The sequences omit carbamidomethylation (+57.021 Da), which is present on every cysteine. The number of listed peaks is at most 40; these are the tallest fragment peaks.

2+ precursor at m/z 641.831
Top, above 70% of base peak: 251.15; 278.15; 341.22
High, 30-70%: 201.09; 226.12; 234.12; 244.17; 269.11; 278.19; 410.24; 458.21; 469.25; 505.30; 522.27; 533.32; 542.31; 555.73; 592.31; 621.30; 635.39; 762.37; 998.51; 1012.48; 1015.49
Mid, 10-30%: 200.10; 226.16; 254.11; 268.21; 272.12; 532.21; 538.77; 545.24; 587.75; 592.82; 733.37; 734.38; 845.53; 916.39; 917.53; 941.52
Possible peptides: {"LHQSPVPVT(ph)PK": "65%", "LHQS(ph)PVPVTPK": "25%"}
Source protein: Transcription factor E2F7 (E2F7, Q96AV8)
Protein positions: 853-863
Identified fragments, assuming the first:
- 251.15: b2
- 244.17: y2
- 1015.49: y9-NH3
- 621.30: y5
- 941.52: b9-H3PO4
- 226.16: y2-H2O

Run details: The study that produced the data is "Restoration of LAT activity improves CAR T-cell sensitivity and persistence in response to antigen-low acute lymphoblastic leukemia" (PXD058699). The specimen is from Homo sapiens. Enzymatic digestion was performed using trypsin. Instrument | Q Exactive HF-X. The peak lists were processed by MaxQuant, which moves fragments of known charge to their 1+ m/z.